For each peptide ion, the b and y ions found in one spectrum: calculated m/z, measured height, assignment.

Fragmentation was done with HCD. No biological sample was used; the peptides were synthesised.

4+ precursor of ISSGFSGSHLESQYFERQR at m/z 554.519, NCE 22
pic 175.119 / 1 [y1],
pic 201.123 / 19 [b2],
pic 498.248 / 2 [y11³⁺],
pic 527.259 / 2 [y12³⁺],
pic 546.266 / 12 [y13³⁺],
pic 575.276 / 6 [y14³⁺],
pic 621.797 / 2 [y9²⁺],
pic 624.299 / 6 [y15³⁺],
pic 643.306 / 18 [y16³⁺],
pic 672.317 / 100 [y17³⁺],
pic 678.339 / 3 [y10²⁺],
pic 701.328 / 85 [y18³⁺],
pic 746.868 / 3 [y11²⁺],
pic 818.895 / 3 [y13²⁺],
pic 862.411 / 4 [y14²⁺],
pic 935.945 / 1 [y15²⁺]

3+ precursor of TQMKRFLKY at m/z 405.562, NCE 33
pic 182.081 / 100 [y1],
pic 230.114 / 39 [b2],
pic 310.176 / 50 [y2],
pic 363.719 / 4 [y5²⁺],
pic 427.766 / 11 [y6²⁺],
pic 493.286 / 52 [y7²⁺],
pic 517.302 / 13 [b8²⁺],
pic 557.315 / 9 [y8²⁺],
pic 570.329 / 4 [y4],
pic 645.350 / 4 [b5],
pic 726.430 / 15 [y5],
pic 854.525 / 16 [y6],
pic 905.503 / 5 [b7],
pic 985.565 / 4 [y7]

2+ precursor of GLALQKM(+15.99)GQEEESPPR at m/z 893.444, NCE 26
pic 171.113 / 5 [b2],
pic 242.150 / 77 [b3],
pic 272.172 / 11 [y2],
pic 355.234 / 35 [b4],
pic 369.224 / 100 [y3],
pic 456.257 / 60 [y4],
pic 483.293 / 31 [b5],
pic 585.299 / 20 [y5],
pic 611.388 / 14 [b6],
pic 652.301 / 32 [y11²⁺],
pic 714.342 / 17 [y6],
pic 716.330 / 33 [y12²⁺],
pic 758.423 / 22 [b7],
pic 772.872 / 74 [y13²⁺],
pic 808.391 / 58 [y14²⁺],
pic 843.384 / 18 [y7],
pic 864.933 / 4 [y15²⁺],
pic 971.443 / 11 [y8],
pic 1028.464 / 67 [y9],
pic 1072.546 / 10 [b10],
pic 1175.500 / 69 [y10],
pic 1303.595 / 47 [y11],
pic 1330.631 / 21 [b12],
pic 1417.663 / 25 [b13],
pic 1431.653 / 19 [y12]

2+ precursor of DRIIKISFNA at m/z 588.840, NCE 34
pic 204.098 / 64 [y2],
pic 272.135 / 16 [b2],
pic 313.703 / 2 [b5²⁺],
pic 351.166 / 13 [y3],
pic 370.245 / 7 [b6²⁺],
pic 385.219 / 13 [b3],
pic 413.761 / 15 [b7²⁺],
pic 438.198 / 7 [y4],
pic 487.295 / 22 [b8²⁺],
pic 498.303 / 100 [b4],
pic 531.327 / 46 [y9²⁺],
pic 544.317 / 27 [b9²⁺],
pic 551.282 / 3 [y5],
pic 626.398 / 79 [b5],
pic 679.377 / 11 [y6],
pic 739.482 / 51 [b6],
pic 792.461 / 5 [y7],
pic 826.515 / 30 [b7],
pic 973.583 / 26 [b8]

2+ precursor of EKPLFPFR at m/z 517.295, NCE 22
pic 175.119 / 1 [y1],
pic 258.145 / 6 [b2],
pic 322.187 / 1 [y2],
pic 355.198 / 1 [b3],
pic 388.726 / 45 [y6²⁺],
pic 419.240 / 11 [y3],
pic 452.774 / 7 [y7²⁺],
pic 468.282 / 2 [b4],
pic 566.309 / 7 [y4],
pic 615.350 / 2 [b5],
pic 679.393 / 3 [y5],
pic 776.445 / 100 [y6],
pic 859.471 / 1 [b7]

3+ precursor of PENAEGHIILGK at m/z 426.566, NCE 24
pic 147.113 / 39 [y1],
pic 159.113 / 6 [y3²⁺],
pic 204.134 / 26 [y2],
pic 227.103 / 43 [b2],
pic 317.218 / 25 [y3],
pic 340.726 / 9 [y6²⁺],
pic 341.146 / 8 [b3],
pic 368.156 / 70 [b7²⁺],
pic 369.237 / 37 [y7²⁺],
pic 412.183 / 7 [b4],
pic 424.698 / 47 [b8²⁺],
pic 430.302 / 47 [y4],
pic 433.758 / 6 [y8²⁺],
pic 469.277 / 25 [y9²⁺],
pic 481.241 / 34 [b9²⁺],
pic 526.298 / 100 [y10²⁺],
pic 537.783 / 18 [b10²⁺],
pic 543.386 / 33 [y5],
pic 566.293 / 10 [b11²⁺],
pic 590.820 / 67 [y11²⁺],
pic 735.306 / 13 [b7],
pic 737.467 / 8 [y7],
pic 866.509 / 7 [y8]